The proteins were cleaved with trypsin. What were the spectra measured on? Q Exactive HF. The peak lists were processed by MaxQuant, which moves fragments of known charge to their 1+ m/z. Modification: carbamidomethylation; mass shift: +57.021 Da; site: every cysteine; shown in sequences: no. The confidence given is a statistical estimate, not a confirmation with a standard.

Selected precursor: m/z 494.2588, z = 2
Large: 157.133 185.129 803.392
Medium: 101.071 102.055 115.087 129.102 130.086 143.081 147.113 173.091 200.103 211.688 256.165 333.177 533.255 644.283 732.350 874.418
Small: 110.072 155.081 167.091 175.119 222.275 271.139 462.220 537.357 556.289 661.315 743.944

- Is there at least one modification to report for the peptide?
  None to report.

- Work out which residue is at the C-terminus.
  Lysine, symbol K.

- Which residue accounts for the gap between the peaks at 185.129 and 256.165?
  Here the gap is 71.036, a match for alanine (A) with its residue mass of 71.037.

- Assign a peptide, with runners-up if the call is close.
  {"LAAAQAEGEK": 0.99}

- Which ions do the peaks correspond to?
  Imm-Q at 101.07 | Imm-E at 102.06 | int. AA-CO at 115.09 | y1-H2O at 129.10 | y1-NH3 at 130.09 | int. AA at 143.08 | y1 at 147.11 | a2 at 157.13 | b2 at 185.13 | int. AQ at 200.10 | b3 at 256.17 | int. AAQ at 271.14 | y3 at 333.18 | y4 at 462.22 | y5 at 533.26 | y6-NH3 at 644.28 | y6 at 661.32 | y7 at 732.35 | y8 at 803.39 | y9 at 874.42